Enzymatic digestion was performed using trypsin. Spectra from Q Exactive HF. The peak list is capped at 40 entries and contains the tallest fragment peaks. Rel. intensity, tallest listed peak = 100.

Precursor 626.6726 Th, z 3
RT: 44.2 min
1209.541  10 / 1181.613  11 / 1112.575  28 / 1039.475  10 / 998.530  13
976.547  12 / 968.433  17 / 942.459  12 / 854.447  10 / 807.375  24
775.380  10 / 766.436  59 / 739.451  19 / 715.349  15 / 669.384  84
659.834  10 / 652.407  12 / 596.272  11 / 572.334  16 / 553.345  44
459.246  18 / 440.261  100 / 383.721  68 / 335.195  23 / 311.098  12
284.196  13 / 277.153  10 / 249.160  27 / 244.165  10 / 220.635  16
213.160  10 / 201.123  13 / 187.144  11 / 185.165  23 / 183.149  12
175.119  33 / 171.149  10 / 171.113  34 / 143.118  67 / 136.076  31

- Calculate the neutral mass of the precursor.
  1876.996 Da, i.e. (m/z − 1.00728) × 3.

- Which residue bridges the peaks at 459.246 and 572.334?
  It works out to 113.088, which fits leucine or isoleucine (L/I) (residue mass 113.084).

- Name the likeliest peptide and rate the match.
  {"GILYLHTEANPPIFHR": "fairly confident"}

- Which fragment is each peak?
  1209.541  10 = unknown / 1181.613  11 = y10 / 1112.575  28 = b10 / 1039.475  10 = unknown / 998.530  13 = b9
976.547  12 = unknown / 968.433  17 = unknown / 942.459  12 = unknown / 854.447  10 = y14++ / 807.375  24 = unknown
775.380  10 = unknown / 766.436  59 = y6 / 739.451  19 = unknown / 715.349  15 = unknown / 669.384  84 = y5
659.834  10 = y11++ / 652.407  12 = unknown / 596.272  11 = unknown / 572.334  16 = y4 / 553.345  44 = unknown
459.246  18 = y3 / 440.261  100 = unknown / 383.721  68 = y6++ / 335.195  23 = y5++ / 311.098  12 = unknown
284.196  13 = b3 / 277.153  10 = int LY / 249.160  27 = int LY-CO / 244.165  10 = unknown / 220.635  16 = unknown
213.160  10 = unknown / 201.123  13 = unknown / 187.144  11 = unknown / 185.165  23 = unknown / 183.149  12 = unknown
175.119  33 = y1 / 171.149  10 = unknown / 171.113  34 = b2 / 143.118  67 = a2 / 136.076  31 = Imm-Y

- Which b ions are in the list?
  b2, b3, b9 and b10.

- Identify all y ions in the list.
  y1, y3, y4, y5, y6, y10, y11 and y14.

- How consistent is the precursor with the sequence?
  The calculated m/z equals 626.6722; accordingly, the error equals +0.6 ppm.

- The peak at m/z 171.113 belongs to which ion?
  The ion at m/z 171.113 is b2, corresponding to the first 2 residues (GI), charge 1+.